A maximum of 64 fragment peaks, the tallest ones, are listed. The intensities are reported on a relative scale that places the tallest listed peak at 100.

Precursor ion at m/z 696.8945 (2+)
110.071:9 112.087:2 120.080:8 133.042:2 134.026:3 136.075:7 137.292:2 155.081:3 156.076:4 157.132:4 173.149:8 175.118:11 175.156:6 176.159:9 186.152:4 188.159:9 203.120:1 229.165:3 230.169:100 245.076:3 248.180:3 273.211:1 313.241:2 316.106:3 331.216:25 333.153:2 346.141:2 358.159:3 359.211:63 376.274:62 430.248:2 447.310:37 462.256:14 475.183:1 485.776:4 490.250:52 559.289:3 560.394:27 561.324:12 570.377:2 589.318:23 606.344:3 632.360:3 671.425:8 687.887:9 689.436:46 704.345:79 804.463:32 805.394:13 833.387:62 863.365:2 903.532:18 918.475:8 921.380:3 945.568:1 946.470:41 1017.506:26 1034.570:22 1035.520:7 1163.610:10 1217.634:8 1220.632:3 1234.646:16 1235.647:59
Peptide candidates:
1) (+229.16)-EMVDELAK(+229.16): 99%
Chemical formula: C55[13C]8H107N11[15N]2O19S | Explained intensity: 77% | Backbone bonds with an ion: 7 of 7 | Precursor neutral mass: 1391.774 Da
Ion assignments:
110.071 9 unassigned
112.087 2 unassigned
120.080 8 unassigned
133.042 2 unassigned
134.026 3 unassigned
136.075 7 unassigned
137.292 2 unassigned
155.081 3 unassigned
156.076 4 unassigned
157.132 4 unassigned
173.149 8 unassigned
175.118 11 unassigned
175.156 6 unassigned
176.159 9 unassigned
186.152 4 unassigned
188.159 9 unassigned
203.120 1 unassigned
229.165 3 unassigned
230.169 100 tag ion
245.076 3 internal DE
248.180 3 unassigned
273.211 1 unassigned
313.241 2 unassigned
316.106 3 unassigned
331.216 25 a1
333.153 2 unassigned
346.141 2 internal MVD
358.159 3 internal DEL
359.211 63 b1
376.274 62 y1
430.248 2 unassigned
447.310 37 y2
462.256 14 a2
475.183 1 internal MVDE
485.776 4 unassigned
490.250 52 b2
559.289 3 unassigned
560.394 27 y3
561.324 12 a3
570.377 2 unassigned
589.318 23 b3
606.344 3 unassigned
632.360 3 unassigned
671.425 8 y4-H2O
687.887 9 precursor-H2O++
689.436 46 y4
704.345 79 b4
804.463 32 y5
805.394 13 a5
833.387 62 b5
863.365 2 unassigned
903.532 18 y6
918.475 8 a6
921.380 3 unassigned
945.568 1 unassigned
946.470 41 b6
1017.506 26 b7
1034.570 22 y7
1035.520 7 unassigned
1163.610 10 unassigned
1217.634 8 unassigned
1220.632 3 unassigned
1234.646 16 unassigned
1235.647 59 unassigned

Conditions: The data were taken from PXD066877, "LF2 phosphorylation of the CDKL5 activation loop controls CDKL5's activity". The biological source of the sample is Chlamydomonas reinhardtii. Flagella proteins separated by SDS-PAGE, in-gel trypsin digestion, TMT 6-plex labelling, high-pH reversed-phase fractionation (8 fractions) or Fe-NTA phosphopeptide enrichment; nanoLC C18 on Q Exactive Plus or Orbitrap Fusion. Conditions of this sample: method: TMT 6-plex, Q Exactive Plus. The digest was prepared with trypsin. Peptide fragmentation: HCD.